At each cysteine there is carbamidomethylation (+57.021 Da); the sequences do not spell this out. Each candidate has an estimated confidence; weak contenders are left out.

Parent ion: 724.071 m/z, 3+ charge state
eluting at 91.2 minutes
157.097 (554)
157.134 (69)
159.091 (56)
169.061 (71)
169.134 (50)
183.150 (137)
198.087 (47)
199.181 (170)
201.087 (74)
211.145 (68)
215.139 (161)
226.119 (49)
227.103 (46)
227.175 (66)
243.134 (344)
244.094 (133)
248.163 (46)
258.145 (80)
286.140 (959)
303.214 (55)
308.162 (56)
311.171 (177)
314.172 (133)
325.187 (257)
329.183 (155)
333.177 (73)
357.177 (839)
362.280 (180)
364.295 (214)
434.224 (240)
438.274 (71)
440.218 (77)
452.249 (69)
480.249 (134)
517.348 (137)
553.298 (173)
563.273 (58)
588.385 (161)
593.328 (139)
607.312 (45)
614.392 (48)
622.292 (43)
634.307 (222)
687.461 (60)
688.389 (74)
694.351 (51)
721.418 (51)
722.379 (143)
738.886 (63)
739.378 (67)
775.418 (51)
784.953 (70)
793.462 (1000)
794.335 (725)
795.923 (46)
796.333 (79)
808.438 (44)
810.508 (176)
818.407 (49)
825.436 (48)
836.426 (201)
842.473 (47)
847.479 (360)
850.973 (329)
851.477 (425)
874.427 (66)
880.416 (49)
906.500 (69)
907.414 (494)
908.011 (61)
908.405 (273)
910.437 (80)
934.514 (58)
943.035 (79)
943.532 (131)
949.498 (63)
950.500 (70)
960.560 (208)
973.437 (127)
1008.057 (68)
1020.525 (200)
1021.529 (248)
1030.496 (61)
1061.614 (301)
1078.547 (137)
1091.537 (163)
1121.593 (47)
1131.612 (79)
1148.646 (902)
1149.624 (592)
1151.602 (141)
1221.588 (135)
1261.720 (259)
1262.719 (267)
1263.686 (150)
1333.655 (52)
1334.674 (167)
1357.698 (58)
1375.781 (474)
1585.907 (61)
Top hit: (+43.01)-LEAIDPLNLSTICVATIRK
Assignment confidence: 99%
Modified residues: carbamylation on the N-terminus
Chemical formula: C94H164N26O30S
Calculated mass: 2169.1827 Da
Share of listed intensity explained: 52%
Backbone bonds with an ion: 15 of 18
Measured neutral mass: 2169.191 Da
Fragment ions:
  157.097 b1
  183.150 int(PL-CO)
  201.087 int(EA)
  211.145 int(PL)
  215.139 int(TI)
  258.145 a2
  286.140 b2
  303.214 y2
  314.172 int(EAI)
  325.187 int(PLN)
  329.183 a3
  357.177 b3
  438.274 int(PLNL)
  452.249 b4-H2O
  517.348 y4
  588.385 y5
  687.461 y6
  688.389 y12^2
  784.953 y14-NH3^2
  793.462 y14^2
  842.473 y15-NH3^2
  847.479 y7
  850.973 y15^2
  851.477 y15^2 13C
  934.514 y17-NH3^2
  943.035 y17^2
  943.532 y8-NH3
  960.560 y8
  1061.614 y9
  1131.612 y10-NH3
  1148.646 y10
  1261.720 y11
  1262.719 y11 13C
  1375.781 y12
  1585.907 y14

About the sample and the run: The sample was obtained from Homo sapiens. Sample conditions: strain: U2OS; treatment: hydroxyurea; time: 24 h; extract: His10-SUMO-2 conjugate purification (denaturing). The protease here was trypsin. The experiment used HCD for fragmentation.